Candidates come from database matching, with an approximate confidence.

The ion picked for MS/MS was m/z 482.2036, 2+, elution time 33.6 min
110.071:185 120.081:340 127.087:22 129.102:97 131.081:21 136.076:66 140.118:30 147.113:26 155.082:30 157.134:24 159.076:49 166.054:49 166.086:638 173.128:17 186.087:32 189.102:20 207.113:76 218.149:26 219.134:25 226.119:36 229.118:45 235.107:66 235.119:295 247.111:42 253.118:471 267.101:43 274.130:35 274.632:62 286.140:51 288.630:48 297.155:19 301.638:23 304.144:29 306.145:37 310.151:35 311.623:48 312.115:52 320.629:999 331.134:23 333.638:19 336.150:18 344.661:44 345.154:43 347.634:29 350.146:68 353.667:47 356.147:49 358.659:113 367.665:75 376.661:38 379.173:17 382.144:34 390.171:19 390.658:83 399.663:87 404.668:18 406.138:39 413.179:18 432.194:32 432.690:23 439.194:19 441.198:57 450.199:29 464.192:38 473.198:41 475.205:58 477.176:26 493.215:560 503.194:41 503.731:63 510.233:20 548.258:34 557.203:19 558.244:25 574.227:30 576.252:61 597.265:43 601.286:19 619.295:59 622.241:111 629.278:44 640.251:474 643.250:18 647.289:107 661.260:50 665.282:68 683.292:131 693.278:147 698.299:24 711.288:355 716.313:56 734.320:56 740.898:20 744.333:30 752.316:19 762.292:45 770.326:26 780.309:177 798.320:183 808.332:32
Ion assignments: 320.629 b6++, 166.086 y1, 493.215 b5, 640.251 b6, 253.118 y2, 711.288 b7, 120.081 F immonium, 235.119 b2, 110.071 H immonium, 798.320 b8, 780.309 b8-H2O, 693.278 b7-H2O, 683.292 a7, 622.241 b6-H2O, 647.289 b7-CH4SO, 399.663 b8++, 390.658 b8-H2O++, 235.107 y2-H2O, 576.252 b6-CH4SO, 475.205 b5-H2O, 734.320 b8-CH4SO, 312.115 b6-NH3++, 356.147 b7++, 159.076 internal AS, 311.623 b6-H2O++, 247.111 b5++, 503.194 internal PSGNM[Oxidation], 473.198 parent-H2O++, 406.138 internal SGNM[Oxidation], 306.145 y3-H2O, 808.332 y8-H2O, 574.227 internal PSGNM[Oxidation]A, 347.634 b7-NH3++, 304.144 b3-H2O, 770.326 a8, 131.081 internal AS-CO, 379.173 b4
Putative peptide: HPSGNM[Oxidation]ASF
Certainty: 99%
Chemical formula: C40H58N12O14S | Calculated mass: 962.3916 Da | Mass error: +1.1 ppm | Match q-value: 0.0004 | Species: Homo sapiens | Observed mass: 962.393 Da

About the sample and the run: Taxonomy: Homo sapiens. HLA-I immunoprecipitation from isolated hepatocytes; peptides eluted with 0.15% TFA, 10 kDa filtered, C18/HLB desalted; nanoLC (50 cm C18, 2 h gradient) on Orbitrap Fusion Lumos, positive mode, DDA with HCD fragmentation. Recorded for this sample: extract: HLA-I bound peptides (immunoprecipitation). The peptides were analyzed without enzymatic digestion. For these measurements the instrument was Orbitrap Fusion Lumos and fragmentation was done by HCD.